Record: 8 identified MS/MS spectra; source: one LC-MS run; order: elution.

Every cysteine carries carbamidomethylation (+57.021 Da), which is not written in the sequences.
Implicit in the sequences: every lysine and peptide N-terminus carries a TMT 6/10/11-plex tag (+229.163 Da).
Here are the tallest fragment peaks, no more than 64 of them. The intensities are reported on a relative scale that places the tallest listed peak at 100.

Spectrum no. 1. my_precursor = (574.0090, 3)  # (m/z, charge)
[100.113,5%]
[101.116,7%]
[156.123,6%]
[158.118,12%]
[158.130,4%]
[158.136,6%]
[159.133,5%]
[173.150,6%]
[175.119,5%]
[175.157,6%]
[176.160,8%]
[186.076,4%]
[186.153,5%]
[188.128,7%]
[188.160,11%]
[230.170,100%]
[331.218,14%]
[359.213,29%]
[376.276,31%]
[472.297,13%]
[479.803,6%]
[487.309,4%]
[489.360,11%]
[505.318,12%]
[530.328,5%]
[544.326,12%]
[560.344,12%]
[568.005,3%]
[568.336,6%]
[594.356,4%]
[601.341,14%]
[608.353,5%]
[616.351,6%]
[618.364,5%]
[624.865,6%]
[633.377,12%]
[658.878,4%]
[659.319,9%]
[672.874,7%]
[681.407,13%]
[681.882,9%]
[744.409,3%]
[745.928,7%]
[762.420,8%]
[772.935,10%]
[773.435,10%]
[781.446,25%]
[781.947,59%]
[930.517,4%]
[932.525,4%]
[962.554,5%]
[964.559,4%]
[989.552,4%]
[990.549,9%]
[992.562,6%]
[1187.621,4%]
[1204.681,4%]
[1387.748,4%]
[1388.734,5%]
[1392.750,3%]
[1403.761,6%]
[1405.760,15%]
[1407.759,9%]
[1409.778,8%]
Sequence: ELEKEQEK, 99%
Modified residues: only the fixed ones
Protein match: Protein PRRC2C (Prrc2c, Q3TLH4)
Protein's organism: Mus musculus
Annotated peaks: y1 +K 376.276; y2 +E 505.318; y3 +Q 633.377; y4 +E 762.420; y5^2 +K 560.344; y6^2 +E 624.865; y7^2 +L 681.407; b1 +E 359.213; b2 +L 472.297; b3 +E 601.341; b4^2 +K 479.803; b5^2 +E 544.326; b6^2 +Q 608.353; b7^2 +E 672.874; y2-H2O 487.309; y3-NH3 616.351; y4-H2O 744.409; a1 331.218; precursor-H2O^3 568.005; precursor-NH3^3 568.336; intact tag 230.170

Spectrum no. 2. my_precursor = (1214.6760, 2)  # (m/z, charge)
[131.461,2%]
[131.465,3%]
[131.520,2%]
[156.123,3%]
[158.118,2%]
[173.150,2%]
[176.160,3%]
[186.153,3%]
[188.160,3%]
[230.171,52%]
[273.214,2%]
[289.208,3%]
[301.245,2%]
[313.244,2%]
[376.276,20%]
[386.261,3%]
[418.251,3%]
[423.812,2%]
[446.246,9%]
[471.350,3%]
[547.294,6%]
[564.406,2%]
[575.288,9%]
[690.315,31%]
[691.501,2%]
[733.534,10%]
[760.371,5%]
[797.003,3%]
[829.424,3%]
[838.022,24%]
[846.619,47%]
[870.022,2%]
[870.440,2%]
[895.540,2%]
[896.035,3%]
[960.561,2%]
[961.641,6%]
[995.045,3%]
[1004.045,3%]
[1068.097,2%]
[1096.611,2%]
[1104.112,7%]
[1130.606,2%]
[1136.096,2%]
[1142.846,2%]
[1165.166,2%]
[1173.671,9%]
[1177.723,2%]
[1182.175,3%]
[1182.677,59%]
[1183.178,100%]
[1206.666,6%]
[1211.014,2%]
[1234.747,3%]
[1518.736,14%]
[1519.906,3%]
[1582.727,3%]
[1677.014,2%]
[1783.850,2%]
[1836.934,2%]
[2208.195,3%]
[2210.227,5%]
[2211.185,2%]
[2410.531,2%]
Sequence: SEEDM[Oxidation]KGSEDLKK, 99%
Modified residues: oxidation on M5
Protein match: Myoglobin (Mb, P04247)
Protein's organism: Mus musculus
Annotated peaks: y1 +K 376.276; y2 +K 733.534; y3 +L 846.619; y4 +D 961.641; y6 +SE 1177.723; y7 +G 1234.747; y9^2 +M[Oxidation]K 870.022; b2 +SE 446.246; b3 +E 575.288; b4 +D 690.315; b10 1582.727; y9-CH4SO^2 838.022; b6-CH4SO 1130.606; b10-CH4SO 1518.736; a1 289.208; a2 418.251; a3 547.294; precursor-CH4SO^2 1182.677; intact tag 230.171; precursor-CH4SO^2 iso1 1183.178

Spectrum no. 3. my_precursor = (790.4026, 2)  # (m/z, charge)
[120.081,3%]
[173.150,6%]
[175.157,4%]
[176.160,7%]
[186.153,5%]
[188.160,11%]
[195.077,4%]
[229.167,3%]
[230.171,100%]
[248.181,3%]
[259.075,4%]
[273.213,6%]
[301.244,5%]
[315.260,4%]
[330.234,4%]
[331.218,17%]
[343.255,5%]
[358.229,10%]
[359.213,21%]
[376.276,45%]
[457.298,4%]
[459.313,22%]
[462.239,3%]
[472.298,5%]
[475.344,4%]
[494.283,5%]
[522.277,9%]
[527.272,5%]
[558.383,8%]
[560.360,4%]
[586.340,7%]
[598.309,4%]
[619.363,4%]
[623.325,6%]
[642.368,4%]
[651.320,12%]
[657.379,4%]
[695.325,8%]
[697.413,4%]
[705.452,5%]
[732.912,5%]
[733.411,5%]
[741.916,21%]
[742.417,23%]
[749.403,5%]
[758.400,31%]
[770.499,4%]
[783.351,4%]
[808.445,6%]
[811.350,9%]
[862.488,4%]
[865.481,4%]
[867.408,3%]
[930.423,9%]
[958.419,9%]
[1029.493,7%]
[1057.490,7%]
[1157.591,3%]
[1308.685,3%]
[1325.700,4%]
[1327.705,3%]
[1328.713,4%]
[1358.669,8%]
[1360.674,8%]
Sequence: EYECFVM[Oxidation]K, 99%
Modified residues: oxidation on M7
Protein match: Beta-taxilin (Txlnb, Q8VBT1)
Protein's organism: Mus musculus
Annotated peaks: y1 +K 376.276; b1 +E 359.213; b2 +Y 522.277; b3 +E 651.320; b4 +C 811.350; b5 +F 958.419; b6 +V 1057.490; y2-CH4SO 459.313; y3-CH4SO 558.383; y4-CH4SO 705.452; y5-CH4SO 865.481; y7-CH4SO 1157.591; a1 331.218; a2 494.283; a3 623.325; a4 783.351; a5 930.423; a6 1029.493; precursor-CH4SO^2 758.400; imm. F 120.081; intact tag 230.171

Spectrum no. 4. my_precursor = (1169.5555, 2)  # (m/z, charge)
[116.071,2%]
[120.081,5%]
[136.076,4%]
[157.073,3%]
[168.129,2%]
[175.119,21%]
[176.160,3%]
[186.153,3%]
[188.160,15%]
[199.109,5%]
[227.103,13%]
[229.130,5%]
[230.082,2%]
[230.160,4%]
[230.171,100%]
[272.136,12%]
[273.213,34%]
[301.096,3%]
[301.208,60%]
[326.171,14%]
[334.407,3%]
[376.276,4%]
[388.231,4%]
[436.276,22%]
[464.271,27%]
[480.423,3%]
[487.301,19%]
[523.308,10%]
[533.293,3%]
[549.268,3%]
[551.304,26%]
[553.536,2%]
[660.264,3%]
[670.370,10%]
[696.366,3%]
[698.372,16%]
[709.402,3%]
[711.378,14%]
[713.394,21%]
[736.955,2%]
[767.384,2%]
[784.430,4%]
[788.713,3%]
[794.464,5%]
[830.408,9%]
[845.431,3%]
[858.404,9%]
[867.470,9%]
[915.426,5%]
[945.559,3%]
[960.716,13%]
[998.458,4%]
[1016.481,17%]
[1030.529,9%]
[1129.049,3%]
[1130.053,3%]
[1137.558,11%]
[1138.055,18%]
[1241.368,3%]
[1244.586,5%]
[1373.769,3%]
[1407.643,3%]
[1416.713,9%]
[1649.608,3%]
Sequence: AYSFCGTVEYM[Oxidation]APEVVNR, 99%
Modified residues: oxidation on M11
Annotated peaks: y1 +R 175.119; y3 +VN 388.231; y4 +V 487.301; y6 +PE 713.394; y7 +A 784.430; b1 +A 301.208; b2 +Y 464.271; b3 +S 551.304; b4 +F 698.372; b5 +C 858.404; b6 +G 915.426; b7 +T 1016.481; b9 +VE 1244.586; b10 +Y 1407.643; y2-NH3 272.136; y6-NH3 696.366; y8-CH4SO 867.470; y9-CH4SO 1030.529; y13-CH4SO 1416.713; b3-H2O 533.293; b7-H2O 998.458; a1 273.213; a2 436.276; a3 523.308; a5 830.408; precursor-CH4SO^2 1137.558; int(PE-CO) 199.109; int(PE) 227.103; int(PEV) 326.171; imm. F 120.081; imm. Y 136.076; intact tag 230.171; precursor-CH4SO^2 iso1 1138.055

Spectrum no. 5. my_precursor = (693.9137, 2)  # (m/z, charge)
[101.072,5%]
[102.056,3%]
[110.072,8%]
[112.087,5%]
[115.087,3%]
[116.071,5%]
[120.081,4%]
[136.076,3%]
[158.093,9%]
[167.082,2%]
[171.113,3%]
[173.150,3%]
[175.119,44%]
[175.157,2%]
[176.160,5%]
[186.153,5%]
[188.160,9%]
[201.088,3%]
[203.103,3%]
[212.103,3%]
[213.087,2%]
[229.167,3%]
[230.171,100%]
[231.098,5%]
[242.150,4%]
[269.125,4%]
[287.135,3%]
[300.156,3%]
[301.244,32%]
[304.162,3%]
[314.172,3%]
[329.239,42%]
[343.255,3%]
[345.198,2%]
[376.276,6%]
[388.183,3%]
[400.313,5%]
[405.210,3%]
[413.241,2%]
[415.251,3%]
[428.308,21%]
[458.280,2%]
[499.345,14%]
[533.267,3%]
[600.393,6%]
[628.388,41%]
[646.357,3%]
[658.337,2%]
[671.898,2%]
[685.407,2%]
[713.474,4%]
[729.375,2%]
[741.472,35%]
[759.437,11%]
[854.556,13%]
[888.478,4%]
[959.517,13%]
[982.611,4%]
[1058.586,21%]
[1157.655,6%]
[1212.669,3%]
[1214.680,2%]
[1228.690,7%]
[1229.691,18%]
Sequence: VVAELLQTER, 99%
Modified residues: only the fixed ones
Protein match: Dynamin-binding protein (Dnmbp, Q6TXD4)
Protein's organism: Mus musculus
Annotated peaks: y1 +R 175.119; y2 +E 304.162; y3 +T 405.210; y4 +Q 533.267; y5 +L 646.357; y6 +L 759.437; y7 +E 888.478; y8 +A 959.517; y9 +V 1058.586; b1 +V 329.239; b2 +V 428.308; b3 +A 499.345; b4 +E 628.388; b5 +L 741.472; b6 +L 854.556; b7 +Q 982.611; y1-NH3 158.093; y2-NH3 287.135; y3-NH3 388.183; a1 301.244; a2 400.313; a4 600.393; a5 713.474; int(VA) 171.113; int(AE) 201.088; int(TE-CO) 203.103; int(TE-H2O) 213.087; int(TE) 231.098; int(LQ) 242.150; int(VAE) 300.156; int(AEL) 314.172; int(VAEL) 413.241; imm. Q 101.072; imm. E 102.056; imm. R-NH3 112.087; intact tag 230.171

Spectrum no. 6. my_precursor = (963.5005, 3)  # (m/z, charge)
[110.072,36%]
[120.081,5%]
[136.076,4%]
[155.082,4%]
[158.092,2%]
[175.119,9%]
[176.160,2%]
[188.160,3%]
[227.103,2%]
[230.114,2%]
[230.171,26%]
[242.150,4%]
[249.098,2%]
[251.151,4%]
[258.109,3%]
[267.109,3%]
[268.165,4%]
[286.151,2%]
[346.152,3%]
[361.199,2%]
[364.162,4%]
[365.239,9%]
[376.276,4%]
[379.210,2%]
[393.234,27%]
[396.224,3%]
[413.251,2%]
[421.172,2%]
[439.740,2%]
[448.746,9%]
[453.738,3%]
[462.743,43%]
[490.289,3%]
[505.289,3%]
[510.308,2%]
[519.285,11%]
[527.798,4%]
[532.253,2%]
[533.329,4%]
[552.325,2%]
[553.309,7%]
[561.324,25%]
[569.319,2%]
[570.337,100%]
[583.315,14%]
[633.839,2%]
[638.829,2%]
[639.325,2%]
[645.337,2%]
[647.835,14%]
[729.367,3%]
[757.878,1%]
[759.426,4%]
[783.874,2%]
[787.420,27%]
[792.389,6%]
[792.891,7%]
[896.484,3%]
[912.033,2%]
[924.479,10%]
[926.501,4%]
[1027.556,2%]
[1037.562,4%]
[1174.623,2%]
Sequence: YPAPEHLQEYGSIFTGALDPGLQR, 99%
Modified residues: only the fixed ones
Protein match: WASH complex subunit 1 (Washc1, Q8VDD8)
Protein's organism: Mus musculus
Annotated peaks: y1 +R 175.119; y5 570.337; y9 926.501; y10 +T 1027.556; y11 +F 1174.623; b1 +Y 393.234; b2 +P 490.289; b3 +A 561.324; b5 +PE 787.420; b6 +H 924.479; b6^2 462.743; b7 +L 1037.562; b7^2 519.285; b8^2 +Q 583.315; b9^2 +E 647.835; b10^2 +Y 729.367; b11^2 +G 757.878; y1-NH3 158.092; y2-NH3 286.151; y5-NH3 553.309; b6-H2O^2 453.738; b9-H2O^2 638.829; b9-NH3^2 639.325; b12-H2O^2 792.389; a1 365.239; a3 533.329; a5 759.426; a6 896.484; int(PG) 155.082; int(PE) 227.103; int(TGA) 230.114; int(LQ) 242.150; int(EH-H2O) 249.098; int(HL) 251.151; int(QE) 258.109; int(EH) 267.109; int(PGL) 268.165; int(PEH-H2O) 346.152; int(PEH) 364.162; int(HLQ) 379.210; int(PGLQ) 396.224; int(QEY) 421.172; int(PAPEH) 532.253; int(PAPEHL) 645.337; imm. H 110.072; imm. F 120.081; imm. Y 136.076; intact tag 230.171; b12-H2O^2 iso1 792.891

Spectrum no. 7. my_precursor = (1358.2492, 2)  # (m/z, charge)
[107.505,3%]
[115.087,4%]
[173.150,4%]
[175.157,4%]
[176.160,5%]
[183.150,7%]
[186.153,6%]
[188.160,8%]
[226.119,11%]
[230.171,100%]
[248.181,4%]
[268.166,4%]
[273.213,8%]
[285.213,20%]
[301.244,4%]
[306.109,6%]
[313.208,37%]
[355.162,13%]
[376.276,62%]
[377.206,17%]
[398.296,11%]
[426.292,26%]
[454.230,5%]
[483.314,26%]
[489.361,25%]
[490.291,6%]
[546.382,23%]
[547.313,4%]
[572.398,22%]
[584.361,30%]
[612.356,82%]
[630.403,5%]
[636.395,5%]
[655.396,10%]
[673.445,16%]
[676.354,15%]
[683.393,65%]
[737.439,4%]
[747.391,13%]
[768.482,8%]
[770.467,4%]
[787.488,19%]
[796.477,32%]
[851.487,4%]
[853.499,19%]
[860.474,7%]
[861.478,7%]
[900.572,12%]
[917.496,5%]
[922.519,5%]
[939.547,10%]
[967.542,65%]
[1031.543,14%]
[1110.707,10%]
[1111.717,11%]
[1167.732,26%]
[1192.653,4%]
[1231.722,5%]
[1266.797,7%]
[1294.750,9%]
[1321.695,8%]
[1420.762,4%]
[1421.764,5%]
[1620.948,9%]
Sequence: M[Oxidation]LGEALGNPQEVGPLLNTM[Oxidation]IK, 99%
Modified residues: oxidation on M1 and oxidation on M19
Protein match: Hypoxia-inducible factor 1-alpha inhibitor (Hif1an, Q8BLR9)
Protein's organism: Mus musculus
Annotated peaks: y1 +K 376.276; y2 +I 489.361; y3 +M[Oxidation] 636.395; y4 +T 737.439; y5 +N 851.487; y9 1231.722; b1 +M[Oxidation] 377.206; b2 +L 490.291; b3 +G 547.313; b4 +E 676.354; b5 +A 747.391; b6 +L 860.474; b7 +G 917.496; b8 +N 1031.543; y3-CH4SO 572.398; y4-CH4SO 673.445; y5-CH4SO 787.488; y6-CH4SO 900.572; y8-CH4SO 1110.707; y9-CH4SO 1167.732; y10-CH4SO 1266.797; y13-CH4SO 1620.948; b2-CH4SO 426.292; b3-CH4SO 483.314; b4-CH4SO 612.356; b5-CH4SO 683.393; b6-CH4SO 796.477; b7-CH4SO 853.499; b8-CH4SO 967.542; b10-CH4SO 1192.653; b11-CH4SO 1321.695; b12-CH4SO 1420.762; intact tag 230.171; b6 iso1 861.478; y8-CH4SO iso1 1111.717; b12-CH4SO iso1 1421.764

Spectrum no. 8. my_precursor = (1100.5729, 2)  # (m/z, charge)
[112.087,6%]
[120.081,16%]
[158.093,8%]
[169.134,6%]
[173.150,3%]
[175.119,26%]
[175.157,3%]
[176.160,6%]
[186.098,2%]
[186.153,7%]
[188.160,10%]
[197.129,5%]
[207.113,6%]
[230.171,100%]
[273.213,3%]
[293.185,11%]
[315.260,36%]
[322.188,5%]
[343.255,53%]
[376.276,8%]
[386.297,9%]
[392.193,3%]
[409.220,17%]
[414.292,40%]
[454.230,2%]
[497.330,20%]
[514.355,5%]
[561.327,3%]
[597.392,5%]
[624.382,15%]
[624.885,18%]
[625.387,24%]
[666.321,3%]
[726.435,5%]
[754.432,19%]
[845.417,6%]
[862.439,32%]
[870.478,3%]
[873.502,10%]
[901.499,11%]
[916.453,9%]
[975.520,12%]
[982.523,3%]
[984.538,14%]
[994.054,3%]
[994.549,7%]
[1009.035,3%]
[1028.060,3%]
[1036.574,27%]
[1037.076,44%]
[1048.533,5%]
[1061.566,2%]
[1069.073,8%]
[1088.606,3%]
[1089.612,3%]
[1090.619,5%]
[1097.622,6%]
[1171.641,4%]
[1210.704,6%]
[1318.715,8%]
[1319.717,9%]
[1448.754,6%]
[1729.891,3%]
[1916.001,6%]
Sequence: LAM[Oxidation]QEFM[Oxidation]ILPVGAESFR, 99%
Modified residues: oxidation on M3 and oxidation on M7
Protein match: Gamma-enolase (Eno2, P17183)
Protein's organism: Mus musculus
Annotated peaks: y1 +R 175.119; y2 +F 322.188; y3 +S 409.220; y6 +GAE 666.321; y8 +PV 862.439; y9 +L 975.520; y10 +I 1088.606; b1 +L 343.255; b2 +A 414.292; b3 +M[Oxidation] 561.327; y1-NH3 158.093; y3-NH3 392.193; y8-NH3 845.417; y11-CH4SO 1171.641; y12-CH4SO 1318.715; b3-CH4SO 497.330; b4-CH4SO 625.387; b5-CH4SO 754.432; b6-CH4SO 901.499; b7-CH4SO 1048.533; a1 315.260; a2 386.297; int(PVGAE) 454.230; imm. R-NH3 112.087; imm. F 120.081; intact tag 230.171; y10 iso1 1089.612; y12-CH4SO iso1 1319.717

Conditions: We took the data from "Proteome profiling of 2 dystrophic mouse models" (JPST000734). The sample under study is from Mus musculus. Sample conditions: strain: C57BL/6 background; material: tibialis anterior muscle; health: mixed: healthy and Duchenne muscular dystrophy models; time: 16 weeks of age; multiplexed genotypes: wild type, mdx, mdx52 (3 mice each); fraction: IEF fraction 51. The digesting enzyme was trypsin. Fragmentation: HCD; instrument: Q Exactive.